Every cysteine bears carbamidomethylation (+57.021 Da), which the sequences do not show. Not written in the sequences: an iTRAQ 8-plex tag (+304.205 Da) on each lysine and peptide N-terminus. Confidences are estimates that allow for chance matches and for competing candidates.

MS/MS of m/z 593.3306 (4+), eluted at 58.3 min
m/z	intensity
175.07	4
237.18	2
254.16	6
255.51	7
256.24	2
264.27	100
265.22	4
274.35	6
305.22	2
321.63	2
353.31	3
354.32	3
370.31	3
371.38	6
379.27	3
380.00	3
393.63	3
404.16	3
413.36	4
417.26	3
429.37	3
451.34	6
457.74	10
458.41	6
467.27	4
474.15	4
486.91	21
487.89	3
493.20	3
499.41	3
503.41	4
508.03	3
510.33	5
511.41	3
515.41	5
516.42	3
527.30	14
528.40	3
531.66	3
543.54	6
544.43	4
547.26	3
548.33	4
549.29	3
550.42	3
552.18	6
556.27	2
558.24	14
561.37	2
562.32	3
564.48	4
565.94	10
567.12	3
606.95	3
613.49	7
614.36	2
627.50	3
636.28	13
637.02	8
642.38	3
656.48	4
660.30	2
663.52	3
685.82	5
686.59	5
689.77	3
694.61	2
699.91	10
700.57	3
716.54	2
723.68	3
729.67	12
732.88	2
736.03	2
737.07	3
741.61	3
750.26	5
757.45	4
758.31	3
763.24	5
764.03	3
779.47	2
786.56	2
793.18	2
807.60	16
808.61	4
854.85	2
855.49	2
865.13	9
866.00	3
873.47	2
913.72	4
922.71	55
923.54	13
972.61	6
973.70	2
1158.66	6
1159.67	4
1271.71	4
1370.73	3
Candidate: VRILAN[Deamidated]GEIVQDDDPRVR (99%)
Chemical formula: C94[13C]7H172N31[15N]O33; Theoretical neutral mass: 2369.2970 Da; Precursor mass error: -1.6 ppm; Backbone bonds with an ion: 10 of 17; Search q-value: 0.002; Protein match: Similar to RIKEN cDNA 2010107G23 (Predicted), isoform CRA_a (Fam241b, F7EPJ6); Observed mass: 2369.293 Da; Residues whose order the peaks leave open: R2-L4, A5-N6, G7-E8, Q11-D12, P15-V17
Peaks accounted for: 264.27: y4 2+; 922.71: b14 2+; 486.91: b6 2+; 807.60: b12 2+; 527.30: y4; 636.28: b9 2+; 699.91: y12 2+ or b16 3+; 865.13: b13 2+; 972.61: b6; 1158.66: b8; 1159.67: b8 isotope; 1271.71: b9; 175.07: y1; 528.40: y4 isotope; 404.16: b1; 642.38: y5; 1370.73: b10; 973.70: b6 isotope; 786.56: b4

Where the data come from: The sample was sourced from Rattus rattus. Proteolytic enzyme: trypsin. These are CID spectra acquired on LTQ Orbitrap Velos. The fragment scans are low resolution (about ±0.5 m/z).